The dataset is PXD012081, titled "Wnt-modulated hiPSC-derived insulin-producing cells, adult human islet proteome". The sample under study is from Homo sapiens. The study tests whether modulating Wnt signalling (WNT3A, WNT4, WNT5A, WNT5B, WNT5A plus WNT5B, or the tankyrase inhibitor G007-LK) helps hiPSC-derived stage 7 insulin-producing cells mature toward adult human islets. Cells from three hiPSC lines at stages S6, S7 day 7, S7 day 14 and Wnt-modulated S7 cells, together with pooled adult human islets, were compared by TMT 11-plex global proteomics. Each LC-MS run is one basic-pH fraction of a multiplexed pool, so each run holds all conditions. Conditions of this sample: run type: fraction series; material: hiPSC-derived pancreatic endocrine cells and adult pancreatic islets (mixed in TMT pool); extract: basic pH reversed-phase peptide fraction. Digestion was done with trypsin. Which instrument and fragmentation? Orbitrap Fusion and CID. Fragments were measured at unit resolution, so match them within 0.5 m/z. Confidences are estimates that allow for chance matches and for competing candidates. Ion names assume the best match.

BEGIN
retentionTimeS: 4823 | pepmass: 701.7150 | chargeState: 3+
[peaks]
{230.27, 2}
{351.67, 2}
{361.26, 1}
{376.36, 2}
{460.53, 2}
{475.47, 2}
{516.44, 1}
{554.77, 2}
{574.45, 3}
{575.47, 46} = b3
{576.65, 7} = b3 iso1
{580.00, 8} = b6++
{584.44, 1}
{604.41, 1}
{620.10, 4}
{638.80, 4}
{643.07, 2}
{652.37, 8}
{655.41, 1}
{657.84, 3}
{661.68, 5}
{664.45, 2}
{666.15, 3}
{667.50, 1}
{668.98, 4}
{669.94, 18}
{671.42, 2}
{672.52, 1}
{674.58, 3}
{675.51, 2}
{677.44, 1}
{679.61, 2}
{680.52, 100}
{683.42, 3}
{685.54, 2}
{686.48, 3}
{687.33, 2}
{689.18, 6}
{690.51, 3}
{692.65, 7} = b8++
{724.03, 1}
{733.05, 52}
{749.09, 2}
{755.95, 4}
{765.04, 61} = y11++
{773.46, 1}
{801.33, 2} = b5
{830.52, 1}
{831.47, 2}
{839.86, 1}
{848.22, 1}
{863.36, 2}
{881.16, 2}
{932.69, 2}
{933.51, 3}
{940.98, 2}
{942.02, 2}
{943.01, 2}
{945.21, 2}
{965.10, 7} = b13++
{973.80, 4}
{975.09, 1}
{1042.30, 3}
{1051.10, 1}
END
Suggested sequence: [TMT6plex]-MVDPEK[TMT6plex]PQLGM[Oxidation]IDR
Est. probability: 98%
Mods: a TMT 6/10/11-plex tag on the N-terminus, a TMT 6/10/11-plex tag on K6 and oxidation on M11
Molecular formula: C85[13C]8H157N21[15N]2O27S2
Theoretical neutral mass: 2102.1270 Da
Mass error: -1.8 ppm
Bond coverage: 5 of 13
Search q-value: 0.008
Protein match: Poly [ADP-ribose] polymerase 1 (PARP1, P09874)
Location: 143-156
Observed mass: 2102.123 Da
Stretches of unproven order: M1-D3, P4-E5, P7-Q8, L9-D13